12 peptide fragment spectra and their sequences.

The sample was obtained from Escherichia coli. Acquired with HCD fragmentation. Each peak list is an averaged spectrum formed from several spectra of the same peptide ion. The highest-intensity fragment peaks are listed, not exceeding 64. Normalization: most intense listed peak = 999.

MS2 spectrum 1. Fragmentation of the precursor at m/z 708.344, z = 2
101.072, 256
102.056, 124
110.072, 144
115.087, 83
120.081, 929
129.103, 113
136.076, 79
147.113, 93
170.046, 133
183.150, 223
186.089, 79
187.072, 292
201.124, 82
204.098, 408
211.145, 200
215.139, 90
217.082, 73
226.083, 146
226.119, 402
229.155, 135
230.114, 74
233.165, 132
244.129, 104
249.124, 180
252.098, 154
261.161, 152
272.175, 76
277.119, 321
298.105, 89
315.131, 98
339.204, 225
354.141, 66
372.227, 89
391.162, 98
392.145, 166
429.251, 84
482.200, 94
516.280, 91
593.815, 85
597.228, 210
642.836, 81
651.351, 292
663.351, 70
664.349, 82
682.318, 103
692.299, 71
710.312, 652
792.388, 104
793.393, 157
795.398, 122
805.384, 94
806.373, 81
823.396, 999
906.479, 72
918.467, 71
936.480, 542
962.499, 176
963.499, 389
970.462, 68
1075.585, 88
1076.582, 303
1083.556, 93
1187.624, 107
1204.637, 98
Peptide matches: {"TDHQDLIIFENA": "99%"}
Modifications: none
Order not fixed by the main ion series: T1-D2, N11-A12
Peak assignments:
101.072, 256 = imm(Q)
102.056, 124 = imm(E)
110.072, 144 = imm(H)
115.087, 83 = ?
120.081, 929 = imm(F)
129.103, 113 = ?
136.076, 79 = ?
147.113, 93 = ?
170.046, 133 = ?
183.150, 223 = ?
186.089, 79 = y(2)-18
187.072, 292 = y(2)-17
201.124, 82 = ?
204.098, 408 = y(2)
211.145, 200 = ?
215.139, 90 = ?
217.082, 73 = b(2)
226.083, 146 = ?
226.119, 402 = ?
229.155, 135 = ?
230.114, 74 = ?
233.165, 132 = int IF-28
244.129, 104 = ?
249.124, 180 = int FE-28
252.098, 154 = ?
261.161, 152 = int IF
272.175, 76 = ?
277.119, 321 = int FE
298.105, 89 = ?
315.131, 98 = y(3)-18
339.204, 225 = ?
354.141, 66 = b(3)
372.227, 89 = ?
391.162, 98 = int FEN
392.145, 166 = ?
429.251, 84 = ?
482.200, 94 = b(4)
516.280, 91 = ?
593.815, 85 = ?
597.228, 210 = b(5)
642.836, 81 = ?
651.351, 292 = ?
663.351, 70 = ?
664.349, 82 = ?
682.318, 103 = a(6)
692.299, 71 = b(6)-18
710.312, 652 = b(6)
792.388, 104 = ?
793.393, 157 = ?
795.398, 122 = a(7)
805.384, 94 = b(7)-18
806.373, 81 = b(7)-17
823.396, 999 = b(7)
906.479, 72 = ?
918.467, 71 = b(8)-18
936.480, 542 = b(8)
962.499, 176 = ?
963.499, 389 = ?
970.462, 68 = ?
1075.585, 88 = ?
1076.582, 303 = ?
1083.556, 93 = b(9)
1187.624, 107 = ?
1204.637, 98 = ?

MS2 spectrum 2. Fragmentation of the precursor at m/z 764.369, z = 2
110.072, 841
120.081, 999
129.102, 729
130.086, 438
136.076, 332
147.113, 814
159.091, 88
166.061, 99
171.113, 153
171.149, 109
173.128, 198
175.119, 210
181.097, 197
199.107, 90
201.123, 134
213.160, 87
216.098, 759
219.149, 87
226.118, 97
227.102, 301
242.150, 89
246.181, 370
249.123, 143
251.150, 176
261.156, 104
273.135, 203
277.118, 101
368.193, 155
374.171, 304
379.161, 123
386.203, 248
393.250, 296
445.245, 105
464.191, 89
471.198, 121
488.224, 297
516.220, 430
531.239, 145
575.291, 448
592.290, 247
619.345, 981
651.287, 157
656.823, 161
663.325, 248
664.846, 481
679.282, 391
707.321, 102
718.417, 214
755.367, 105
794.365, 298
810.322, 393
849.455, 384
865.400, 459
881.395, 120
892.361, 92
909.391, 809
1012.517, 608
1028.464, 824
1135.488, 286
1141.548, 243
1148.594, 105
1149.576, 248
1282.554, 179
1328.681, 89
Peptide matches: {"TNYHYMVPEFVK": "99%"}
Modifications: none
Order not fixed by the main ion series: T1-N2, P8-E9
Peak assignments:
110.072, 841 = imm(H)
120.081, 999 = imm(F)
129.102, 729 = y(1)-18
130.086, 438 = y(1)-17
136.076, 332 = imm(Y)
147.113, 814 = y(1)
159.091, 88 = ?
166.061, 99 = ?
171.113, 153 = ?
171.149, 109 = ?
173.128, 198 = ?
175.119, 210 = ?
181.097, 197 = ?
199.107, 90 = int PE-28
201.123, 134 = ?
213.160, 87 = ?
216.098, 759 = b(2)
219.149, 87 = ?
226.118, 97 = ?
227.102, 301 = int PE
242.150, 89 = ?
246.181, 370 = y(2)
249.123, 143 = int EF-28
251.150, 176 = ?
261.156, 104 = ?
273.135, 203 = ?
277.118, 101 = int EF
368.193, 155 = ?
374.171, 304 = int PEF
379.161, 123 = b(3)
386.203, 248 = ?
393.250, 296 = y(3)
445.245, 105 = ?
464.191, 89 = int YHY
471.198, 121 = ?
488.224, 297 = a(4)
516.220, 430 = b(4)
531.239, 145 = int HYMV
575.291, 448 = y(9)^2+
592.290, 247 = ?
619.345, 981 = y(5)
651.287, 157 = a(5)
656.823, 161 = y(10)^2+
663.325, 248 = ?
664.846, 481 = ?
679.282, 391 = b(5)
707.321, 102 = ?
718.417, 214 = y(6)
755.367, 105 = precursor-18^2+
794.365, 298 = ?
810.322, 393 = b(6)
849.455, 384 = y(7)
865.400, 459 = ?
881.395, 120 = a(7)
892.361, 92 = b(7)-17
909.391, 809 = b(7)
1012.517, 608 = y(8)
1028.464, 824 = ?
1135.488, 286 = b(9)
1141.548, 243 = ?
1148.594, 105 = ?
1149.576, 248 = y(9)
1282.554, 179 = b(10)
1328.681, 89 = ?

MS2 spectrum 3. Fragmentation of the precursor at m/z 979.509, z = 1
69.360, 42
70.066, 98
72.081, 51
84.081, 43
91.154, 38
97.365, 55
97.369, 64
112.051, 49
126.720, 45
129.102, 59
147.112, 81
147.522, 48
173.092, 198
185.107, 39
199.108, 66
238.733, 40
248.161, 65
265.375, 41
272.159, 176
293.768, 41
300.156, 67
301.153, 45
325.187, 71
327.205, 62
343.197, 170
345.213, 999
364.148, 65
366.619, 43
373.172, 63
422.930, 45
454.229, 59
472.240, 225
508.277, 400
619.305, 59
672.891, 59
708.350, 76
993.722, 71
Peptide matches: {"TAVAEYPTK": "99%"}
Modifications: none
Order not fixed by the main ion series: T1-A2
Peak assignments:
69.360, 42 = ?
70.066, 98 = imm(P)
72.081, 51 = imm(V)
84.081, 43 = imm(K-17)
91.154, 38 = ?
97.365, 55 = ?
97.369, 64 = ?
112.051, 49 = ?
126.720, 45 = ?
129.102, 59 = y(1)-18
147.112, 81 = y(1)
147.522, 48 = ?
173.092, 198 = b(2)
185.107, 39 = ?
199.108, 66 = int PT
238.733, 40 = ?
248.161, 65 = y(2)
265.375, 41 = ?
272.159, 176 = b(3)
293.768, 41 = ?
300.156, 67 = int VAE
301.153, 45 = ?
325.187, 71 = b(4)-18
327.205, 62 = y(3)-18
343.197, 170 = b(4)
345.213, 999 = y(3)
364.148, 65 = int AEY
366.619, 43 = ?
373.172, 63 = ?
422.930, 45 = ?
454.229, 59 = b(5)-18
472.240, 225 = b(5)
508.277, 400 = y(4)
619.305, 59 = y(5)-18
672.891, 59 = ?
708.350, 76 = y(6)
993.722, 71 = ?

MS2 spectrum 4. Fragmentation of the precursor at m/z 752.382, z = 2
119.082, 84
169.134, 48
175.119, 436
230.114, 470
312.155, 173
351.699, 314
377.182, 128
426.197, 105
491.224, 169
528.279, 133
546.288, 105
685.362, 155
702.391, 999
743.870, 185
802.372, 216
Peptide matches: {"TQFNPVDHPHRR": "90%"}
Modifications: none
Order not fixed by the main ion series: T1-Q2, P5-D7, H8-R11
Peak assignments:
119.082, 84 = ?
169.134, 48 = ?
175.119, 436 = y(1)
230.114, 470 = b(2)
312.155, 173 = int PVD
351.699, 314 = ?
377.182, 128 = b(3)
426.197, 105 = int NPVD
491.224, 169 = b(4)
528.279, 133 = int HPHR
546.288, 105 = ?
685.362, 155 = y(5)-17
702.391, 999 = y(5)
743.870, 185 = precursor-17^2+
802.372, 216 = b(7)

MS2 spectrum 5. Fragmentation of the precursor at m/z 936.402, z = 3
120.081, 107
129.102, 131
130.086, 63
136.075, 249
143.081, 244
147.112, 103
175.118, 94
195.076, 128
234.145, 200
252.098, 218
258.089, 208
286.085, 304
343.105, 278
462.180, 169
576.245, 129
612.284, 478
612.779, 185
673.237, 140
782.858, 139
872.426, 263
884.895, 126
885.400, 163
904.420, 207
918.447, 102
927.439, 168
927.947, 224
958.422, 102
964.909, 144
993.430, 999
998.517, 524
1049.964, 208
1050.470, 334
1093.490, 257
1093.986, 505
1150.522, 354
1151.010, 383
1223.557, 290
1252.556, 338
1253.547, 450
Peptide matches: {"(ac)-TC(cam)GFNSIGC(cam)GFRPGNFSC(cam)VSAC(cam)GPR": "90%"}
Modifications: acetylation on the N-terminus, carbamidomethylation on C2, carbamidomethylation on C9, carbamidomethylation on C18 and carbamidomethylation on C22
Order not fixed by the main ion series: T1-C2, G3-F4, I7-G8, G10-F11, R12-F16, S17-P24
Peak assignments:
120.081, 107 = imm(F)
129.102, 131 = ?
130.086, 63 = ?
136.075, 249 = ?
143.081, 244 = ?
147.112, 103 = ?
175.118, 94 = y(1)
195.076, 128 = ?
234.145, 200 = ?
252.098, 218 = ?
258.089, 208 = ?
286.085, 304 = b(2)-18
343.105, 278 = b(3)-18
462.180, 169 = ?
576.245, 129 = ?
612.284, 478 = ?
612.779, 185 = ?
673.237, 140 = ?
782.858, 139 = y(14)^2+
872.426, 263 = ?
884.895, 126 = y(16)^2+
885.400, 163 = y(16)^2+ iso1
904.420, 207 = ?
918.447, 102 = ?
927.439, 168 = ?
927.947, 224 = ?
958.422, 102 = ?
964.909, 144 = y(17)^2+
993.430, 999 = y(9)
998.517, 524 = ?
1049.964, 208 = y(19)^2+
1050.470, 334 = y(19)^2+ iso1
1093.490, 257 = y(20)^2+
1093.986, 505 = y(20)^2+ iso1
1150.522, 354 = y(21)^2+
1151.010, 383 = b(21)-18^2+
1223.557, 290 = ?
1252.556, 338 = y(23)^2+
1253.547, 450 = ?

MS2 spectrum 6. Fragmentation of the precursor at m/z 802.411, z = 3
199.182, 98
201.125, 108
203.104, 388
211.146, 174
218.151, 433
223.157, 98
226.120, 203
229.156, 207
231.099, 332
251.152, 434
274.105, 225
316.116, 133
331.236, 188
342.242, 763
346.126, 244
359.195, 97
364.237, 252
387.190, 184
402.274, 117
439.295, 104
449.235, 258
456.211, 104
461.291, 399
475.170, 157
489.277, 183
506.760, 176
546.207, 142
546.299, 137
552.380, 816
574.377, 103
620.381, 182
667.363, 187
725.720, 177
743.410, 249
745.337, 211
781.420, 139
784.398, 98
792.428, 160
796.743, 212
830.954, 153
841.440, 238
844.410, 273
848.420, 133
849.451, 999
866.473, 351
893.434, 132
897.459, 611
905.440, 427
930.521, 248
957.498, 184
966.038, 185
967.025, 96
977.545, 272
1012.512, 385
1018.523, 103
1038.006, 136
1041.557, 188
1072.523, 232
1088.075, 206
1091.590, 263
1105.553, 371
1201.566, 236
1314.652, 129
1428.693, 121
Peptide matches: {"TEDEAKAVLDELNKGGDFAALAK": "99%"}
Modifications: none
Order not fixed by the main ion series: T1-E2, G16-D17, F18-A19, A22-K23
Peak assignments:
199.182, 98 = ?
201.125, 108 = y(2)-17
203.104, 388 = a(2)
211.146, 174 = ?
218.151, 433 = y(2)
223.157, 98 = ?
226.120, 203 = ?
229.156, 207 = ?
231.099, 332 = b(2)
251.152, 434 = ?
274.105, 225 = ?
316.116, 133 = int DEA
331.236, 188 = y(3)
342.242, 763 = ?
346.126, 244 = b(3)
359.195, 97 = ?
364.237, 252 = ?
387.190, 184 = ?
402.274, 117 = y(4)
439.295, 104 = ?
449.235, 258 = ?
456.211, 104 = ?
461.291, 399 = ?
475.170, 157 = b(4)
489.277, 183 = y(10)^2+
506.760, 176 = ?
546.207, 142 = b(5)
546.299, 137 = y(11)^2+
552.380, 816 = ?
574.377, 103 = ?
620.381, 182 = y(6)
667.363, 187 = y(13)^2+
725.720, 177 = y(21)^3+
743.410, 249 = ?
745.337, 211 = b(7)
781.420, 139 = y(15)^2+
784.398, 98 = ?
792.428, 160 = y(8)
796.743, 212 = precursor-17^3+
830.954, 153 = y(16)^2+
841.440, 238 = ?
844.410, 273 = b(8)
848.420, 133 = ?
849.451, 999 = y(9)
866.473, 351 = y(17)^2+
893.434, 132 = b(17)^2+
897.459, 611 = ?
905.440, 427 = ?
930.521, 248 = y(18)^2+
957.498, 184 = b(9)
966.038, 185 = y(19)^2+
967.025, 96 = ?
977.545, 272 = y(10)
1012.512, 385 = ?
1018.523, 103 = ?
1038.006, 136 = b(20)^2+
1041.557, 188 = ?
1072.523, 232 = b(10)
1088.075, 206 = y(21)^2+
1091.590, 263 = y(11)
1105.553, 371 = ?
1201.566, 236 = b(11)
1314.652, 129 = b(12)
1428.693, 121 = b(13)

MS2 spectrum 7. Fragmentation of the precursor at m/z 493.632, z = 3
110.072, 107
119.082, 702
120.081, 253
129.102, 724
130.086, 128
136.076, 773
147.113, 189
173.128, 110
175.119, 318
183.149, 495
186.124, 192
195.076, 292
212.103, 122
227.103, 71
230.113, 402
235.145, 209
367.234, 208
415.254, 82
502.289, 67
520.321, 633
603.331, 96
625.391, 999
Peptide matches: {"TQPLPILITGGGRR": "90%"}
Modifications: none
Order not fixed by the main ion series: T1-Q2, P3-L4, P5-I6, G10-R13
Peak assignments:
110.072, 107 = ?
119.082, 702 = ?
120.081, 253 = ?
129.102, 724 = ?
130.086, 128 = ?
136.076, 773 = ?
147.113, 189 = ?
173.128, 110 = ?
175.119, 318 = y(1)
183.149, 495 = ?
186.124, 192 = ?
195.076, 292 = ?
212.103, 122 = b(2)-18
227.103, 71 = ?
230.113, 402 = b(2)
235.145, 209 = ?
367.234, 208 = ?
415.254, 82 = y(8)^2+
502.289, 67 = y(5)
520.321, 633 = y(10)^2+
603.331, 96 = y(6)
625.391, 999 = y(12)^2+

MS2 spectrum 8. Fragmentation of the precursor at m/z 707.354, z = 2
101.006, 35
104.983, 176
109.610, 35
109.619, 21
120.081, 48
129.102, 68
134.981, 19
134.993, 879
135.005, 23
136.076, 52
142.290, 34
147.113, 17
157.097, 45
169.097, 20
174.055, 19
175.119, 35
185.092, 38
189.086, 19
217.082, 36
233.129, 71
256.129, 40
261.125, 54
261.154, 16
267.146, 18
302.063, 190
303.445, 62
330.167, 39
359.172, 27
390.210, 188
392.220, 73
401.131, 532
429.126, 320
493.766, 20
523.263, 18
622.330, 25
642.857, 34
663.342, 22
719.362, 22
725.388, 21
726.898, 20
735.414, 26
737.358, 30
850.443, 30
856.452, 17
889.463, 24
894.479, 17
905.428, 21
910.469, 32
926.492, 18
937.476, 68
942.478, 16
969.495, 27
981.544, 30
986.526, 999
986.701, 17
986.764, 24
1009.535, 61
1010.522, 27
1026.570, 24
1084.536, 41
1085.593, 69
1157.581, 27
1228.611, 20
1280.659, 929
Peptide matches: {"TDLFSLDVAYNR": "90%"}
Modifications: none
Order not fixed by the main ion series: T1-D2, A9-N11
Peak assignments:
101.006, 35 = ?
104.983, 176 = ?
109.610, 35 = ?
109.619, 21 = ?
120.081, 48 = imm(F)
129.102, 68 = ?
134.981, 19 = ?
134.993, 879 = ?
135.005, 23 = ?
136.076, 52 = imm(Y)
142.290, 34 = ?
147.113, 17 = ?
157.097, 45 = ?
169.097, 20 = ?
174.055, 19 = ?
175.119, 35 = y(1)
185.092, 38 = ?
189.086, 19 = a(2)
217.082, 36 = b(2)
233.129, 71 = ?
256.129, 40 = ?
261.125, 54 = ?
261.154, 16 = ?
267.146, 18 = ?
302.063, 190 = ?
303.445, 62 = ?
330.167, 39 = b(3)
359.172, 27 = ?
390.210, 188 = ?
392.220, 73 = ?
401.131, 532 = ?
429.126, 320 = ?
493.766, 20 = ?
523.263, 18 = y(4)
622.330, 25 = y(5)
642.857, 34 = ?
663.342, 22 = ?
719.362, 22 = ?
725.388, 21 = ?
726.898, 20 = ?
735.414, 26 = ?
737.358, 30 = y(6)
850.443, 30 = y(7)
856.452, 17 = ?
889.463, 24 = ?
894.479, 17 = ?
905.428, 21 = ?
910.469, 32 = ?
926.492, 18 = ?
937.476, 68 = y(8)
942.478, 16 = ?
969.495, 27 = ?
981.544, 30 = ?
986.526, 999 = ?
986.701, 17 = ?
986.764, 24 = ?
1009.535, 61 = ?
1010.522, 27 = ?
1026.570, 24 = ?
1084.536, 41 = y(9)
1085.593, 69 = ?
1157.581, 27 = ?
1228.611, 20 = ?
1280.659, 929 = ?

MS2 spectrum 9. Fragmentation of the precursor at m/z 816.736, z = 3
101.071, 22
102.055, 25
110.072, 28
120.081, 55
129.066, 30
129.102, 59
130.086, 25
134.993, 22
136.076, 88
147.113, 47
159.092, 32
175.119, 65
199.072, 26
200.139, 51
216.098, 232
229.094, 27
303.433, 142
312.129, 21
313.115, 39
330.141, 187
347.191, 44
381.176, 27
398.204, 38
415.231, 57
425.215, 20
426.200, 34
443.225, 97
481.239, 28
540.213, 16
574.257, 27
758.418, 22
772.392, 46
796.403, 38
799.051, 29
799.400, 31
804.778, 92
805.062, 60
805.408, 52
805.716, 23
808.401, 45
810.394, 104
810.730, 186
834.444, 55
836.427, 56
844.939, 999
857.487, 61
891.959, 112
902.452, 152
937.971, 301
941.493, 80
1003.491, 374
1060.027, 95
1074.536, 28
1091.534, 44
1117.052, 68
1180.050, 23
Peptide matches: {"TNNLMADPNGSLFSVEGGEIRAR": "90%"}
Modifications: none
Order not fixed by the main ion series: T1-N2, P8-A22
Peak assignments:
101.071, 22 = ?
102.055, 25 = imm(E)
110.072, 28 = ?
120.081, 55 = imm(F)
129.066, 30 = ?
129.102, 59 = ?
130.086, 25 = ?
134.993, 22 = ?
136.076, 88 = ?
147.113, 47 = ?
159.092, 32 = ?
175.119, 65 = y(1)
199.072, 26 = b(2)-17
200.139, 51 = ?
216.098, 232 = b(2)
229.094, 27 = int NN
303.433, 142 = ?
312.129, 21 = b(3)-18
313.115, 39 = b(3)-17
330.141, 187 = b(3)
347.191, 44 = ?
381.176, 27 = ?
398.204, 38 = ?
415.231, 57 = a(4)
425.215, 20 = b(4)-18
426.200, 34 = b(4)-17
443.225, 97 = b(4)
481.239, 28 = ?
540.213, 16 = ?
574.257, 27 = ?
758.418, 22 = ?
772.392, 46 = ?
796.403, 38 = ?
799.051, 29 = ?
799.400, 31 = ?
804.778, 92 = ?
805.062, 60 = ?
805.408, 52 = ?
805.716, 23 = ?
808.401, 45 = ?
810.394, 104 = ?
810.730, 186 = precursor-18^3+
834.444, 55 = ?
836.427, 56 = y(16)-17^2+
844.939, 999 = y(16)^2+
857.487, 61 = ?
891.959, 112 = ?
902.452, 152 = y(17)^2+
937.971, 301 = y(18)^2+
941.493, 80 = ?
1003.491, 374 = y(19)^2+
1060.027, 95 = y(20)^2+
1074.536, 28 = ?
1091.534, 44 = ?
1117.052, 68 = y(21)^2+
1180.050, 23 = ?

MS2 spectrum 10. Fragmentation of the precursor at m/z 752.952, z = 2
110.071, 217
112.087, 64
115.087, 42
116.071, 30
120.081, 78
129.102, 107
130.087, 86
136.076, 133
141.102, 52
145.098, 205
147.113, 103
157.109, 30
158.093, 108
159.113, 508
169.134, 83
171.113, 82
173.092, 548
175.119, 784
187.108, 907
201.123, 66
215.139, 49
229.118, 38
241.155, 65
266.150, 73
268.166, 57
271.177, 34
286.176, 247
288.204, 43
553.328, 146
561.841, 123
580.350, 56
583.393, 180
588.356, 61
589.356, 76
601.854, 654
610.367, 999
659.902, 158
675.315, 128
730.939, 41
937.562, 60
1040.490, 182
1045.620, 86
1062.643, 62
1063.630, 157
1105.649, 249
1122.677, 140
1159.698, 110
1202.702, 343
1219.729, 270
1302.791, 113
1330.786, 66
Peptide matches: {"SVVPPATNRPVVLR": "90%"}
Modifications: none
Order not fixed by the main ion series: S1-V2, P5-R9, P10-V12
Peak assignments:
110.071, 217 = ?
112.087, 64 = imm(R-17)
115.087, 42 = ?
116.071, 30 = ?
120.081, 78 = ?
129.102, 107 = ?
130.087, 86 = ?
136.076, 133 = ?
141.102, 52 = ?
145.098, 205 = int AT-28
147.113, 103 = ?
157.109, 30 = y(1)-18
158.093, 108 = y(1)-17
159.113, 508 = a(2)
169.134, 83 = ?
171.113, 82 = ?
173.092, 548 = int AT
175.119, 784 = y(1)
187.108, 907 = b(2)
201.123, 66 = ?
215.139, 49 = ?
229.118, 38 = ?
241.155, 65 = ?
266.150, 73 = int PPA
268.166, 57 = b(3)-18
271.177, 34 = y(2)-17
286.176, 247 = b(3)
288.204, 43 = y(2)
553.328, 146 = y(10)-17^2+
561.841, 123 = y(10)^2+
580.350, 56 = ?
583.393, 180 = y(5)
588.356, 61 = ?
589.356, 76 = ?
601.854, 654 = y(11)-17^2+
610.367, 999 = y(11)^2+
659.902, 158 = y(12)^2+
675.315, 128 = ?
730.939, 41 = ?
937.562, 60 = y(8)-17
1040.490, 182 = ?
1045.620, 86 = ?
1062.643, 62 = ?
1063.630, 157 = ?
1105.649, 249 = y(10)-17
1122.677, 140 = y(10)
1159.698, 110 = ?
1202.702, 343 = y(11)-17
1219.729, 270 = y(11)
1302.791, 113 = a(13)
1330.786, 66 = b(13)

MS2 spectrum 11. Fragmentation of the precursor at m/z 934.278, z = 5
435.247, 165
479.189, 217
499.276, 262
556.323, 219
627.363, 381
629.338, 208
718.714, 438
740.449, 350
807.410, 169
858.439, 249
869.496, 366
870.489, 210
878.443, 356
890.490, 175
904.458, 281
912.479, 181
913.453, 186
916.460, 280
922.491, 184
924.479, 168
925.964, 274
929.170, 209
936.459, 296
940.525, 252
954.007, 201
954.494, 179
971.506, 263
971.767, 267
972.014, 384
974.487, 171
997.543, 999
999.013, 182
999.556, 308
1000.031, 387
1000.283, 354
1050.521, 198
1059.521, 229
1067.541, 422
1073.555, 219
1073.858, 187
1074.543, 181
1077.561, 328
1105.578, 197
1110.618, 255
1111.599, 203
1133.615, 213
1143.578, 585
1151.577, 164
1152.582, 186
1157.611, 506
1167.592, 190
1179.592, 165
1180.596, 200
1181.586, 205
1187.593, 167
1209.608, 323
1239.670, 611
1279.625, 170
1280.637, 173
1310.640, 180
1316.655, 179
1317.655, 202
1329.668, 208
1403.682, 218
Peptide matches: {"TRGQIAIEAGLEPLADLLWSDPSHTPEVAAAQYVYADKGVADTK": "90%"}
Modifications: none
Order not fixed by the main ion series: T1-I5, P13-L14, A15-L18, S20-D21, P22-Q32, Y33-V34, A36-K44
Peak assignments:
435.247, 165 = b(8)^2+
479.189, 217 = ?
499.276, 262 = b(10)^2+
556.323, 219 = b(5)
627.363, 381 = b(6)
629.338, 208 = ?
718.714, 438 = ?
740.449, 350 = b(7)
807.410, 169 = ?
858.439, 249 = ?
869.496, 366 = b(8)
870.489, 210 = b(8) iso1
878.443, 356 = ?
890.490, 175 = ?
904.458, 281 = y(9)
912.479, 181 = ?
913.453, 186 = ?
916.460, 280 = ?
922.491, 184 = ?
924.479, 168 = ?
925.964, 274 = ?
929.170, 209 = ?
936.459, 296 = ?
940.525, 252 = b(9)
954.007, 201 = ?
954.494, 179 = ?
971.506, 263 = ?
971.767, 267 = ?
972.014, 384 = ?
974.487, 171 = ?
997.543, 999 = b(10)
999.013, 182 = ?
999.556, 308 = ?
1000.031, 387 = ?
1000.283, 354 = ?
1050.521, 198 = y(10)-17
1059.521, 229 = ?
1067.541, 422 = y(10)
1073.555, 219 = y(30)^3+
1073.858, 187 = ?
1074.543, 181 = ?
1077.561, 328 = ?
1105.578, 197 = ?
1110.618, 255 = b(11)
1111.599, 203 = ?
1133.615, 213 = ?
1143.578, 585 = y(32)^3+
1151.577, 164 = ?
1152.582, 186 = y(22)-17^2+
1157.611, 506 = ?
1167.592, 190 = precursor^4+
1179.592, 165 = ?
1180.596, 200 = ?
1181.586, 205 = ?
1187.593, 167 = ?
1209.608, 323 = y(23)^2+
1239.670, 611 = b(12)
1279.625, 170 = ?
1280.637, 173 = ?
1310.640, 180 = y(25)^2+
1316.655, 179 = ?
1317.655, 202 = ?
1329.668, 208 = y(12)
1403.682, 218 = y(26)^2+

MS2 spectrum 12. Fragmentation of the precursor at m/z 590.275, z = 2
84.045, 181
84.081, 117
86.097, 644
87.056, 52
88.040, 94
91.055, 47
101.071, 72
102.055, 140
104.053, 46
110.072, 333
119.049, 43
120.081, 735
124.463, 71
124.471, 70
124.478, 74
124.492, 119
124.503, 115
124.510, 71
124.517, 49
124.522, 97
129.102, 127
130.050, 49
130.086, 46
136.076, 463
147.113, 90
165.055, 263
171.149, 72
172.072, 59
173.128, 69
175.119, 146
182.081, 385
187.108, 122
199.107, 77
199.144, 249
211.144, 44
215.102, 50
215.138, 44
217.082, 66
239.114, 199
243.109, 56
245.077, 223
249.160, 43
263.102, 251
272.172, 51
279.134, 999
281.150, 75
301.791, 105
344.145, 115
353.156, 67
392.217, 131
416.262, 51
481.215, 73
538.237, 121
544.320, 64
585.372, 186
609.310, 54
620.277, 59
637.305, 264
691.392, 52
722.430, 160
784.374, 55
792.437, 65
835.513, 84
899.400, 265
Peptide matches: {"THNQGVFDVY": "99%"}
Modifications: none
Order not fixed by the main ion series: T1-H2
Peak assignments:
84.045, 181 = imm(Q-17)
84.081, 117 = ?
86.097, 644 = ?
87.056, 52 = imm(N)
88.040, 94 = imm(D)
91.055, 47 = ?
101.071, 72 = imm(Q)
102.055, 140 = ?
104.053, 46 = ?
110.072, 333 = imm(H)
119.049, 43 = ?
120.081, 735 = imm(F)
124.463, 71 = ?
124.471, 70 = ?
124.478, 74 = ?
124.492, 119 = ?
124.503, 115 = ?
124.510, 71 = ?
124.517, 49 = ?
124.522, 97 = ?
129.102, 127 = ?
130.050, 49 = ?
130.086, 46 = ?
136.076, 463 = imm(Y)
147.113, 90 = ?
165.055, 263 = ?
171.149, 72 = ?
172.072, 59 = ?
173.128, 69 = ?
175.119, 146 = ?
182.081, 385 = y(1)
187.108, 122 = ?
199.107, 77 = ?
199.144, 249 = ?
211.144, 44 = ?
215.102, 50 = ?
215.138, 44 = ?
217.082, 66 = ?
239.114, 199 = b(2)
243.109, 56 = ?
245.077, 223 = ?
249.160, 43 = ?
263.102, 251 = ?
272.172, 51 = ?
279.134, 999 = ?
281.150, 75 = y(2)
301.791, 105 = ?
344.145, 115 = ?
353.156, 67 = b(3)
392.217, 131 = ?
416.262, 51 = ?
481.215, 73 = b(4)
538.237, 121 = b(5)
544.320, 64 = ?
585.372, 186 = ?
609.310, 54 = a(6)
620.277, 59 = b(6)-17
637.305, 264 = b(6)
691.392, 52 = ?
722.430, 160 = ?
784.374, 55 = b(7)
792.437, 65 = ?
835.513, 84 = ?
899.400, 265 = b(8)